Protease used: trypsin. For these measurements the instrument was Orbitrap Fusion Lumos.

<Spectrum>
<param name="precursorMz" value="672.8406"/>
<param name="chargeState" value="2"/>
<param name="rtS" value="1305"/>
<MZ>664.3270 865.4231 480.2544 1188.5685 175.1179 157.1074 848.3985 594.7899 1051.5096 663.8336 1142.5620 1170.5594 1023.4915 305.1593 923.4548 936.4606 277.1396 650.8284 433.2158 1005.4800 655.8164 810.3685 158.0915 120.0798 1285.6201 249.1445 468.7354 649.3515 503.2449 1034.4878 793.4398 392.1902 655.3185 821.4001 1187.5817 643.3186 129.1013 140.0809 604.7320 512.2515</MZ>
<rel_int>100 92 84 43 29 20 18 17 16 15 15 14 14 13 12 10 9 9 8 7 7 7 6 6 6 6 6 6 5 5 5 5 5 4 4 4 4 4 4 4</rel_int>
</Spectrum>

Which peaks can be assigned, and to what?
- 175.12: y1
- 480.25: y4
- 810.37: y7
- 923.45: y8
- 1051.51: y9
- 1188.57: y10
- 594.79: y10 2+
- 649.35: b5
- 865.42: b7
- 433.22: b7 2+
- 936.46: b8
- 468.74: b8 2+
- 1023.49: b9
- 512.25: b9 2+
- 1170.56: b10
- 157.11: y1-H2O
- 158.09: y1-NH3
- 305.16: y2-NH3
- 392.19: y3-NH3
- 1034.49: y9-NH3
- 277.14: b2-NH3
- 848.40: b7-NH3
- 1005.48: b9-H2O
- 503.24: b9-H2O 2+
- 1142.56: a10
- 663.83: p-H2O 2+
- 664.33: p-NH3 2+
- 120.08: imm. F

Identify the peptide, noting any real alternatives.
1. RHQLNTDASFR (0.99)

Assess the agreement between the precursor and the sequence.
By calculation the m/z is 672.8420, which means an error of -2.1 ppm.

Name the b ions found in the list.
b5, b7, b8, b9 and b10.

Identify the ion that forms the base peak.
What appears at m/z 664.3270 is p-NH3 2+, namely the whole peptide after loss of ammonia.

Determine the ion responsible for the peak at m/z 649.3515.
The signal at m/z 649.3515 is annotated b5: the first 5 residues (RHQLN), charge 1+.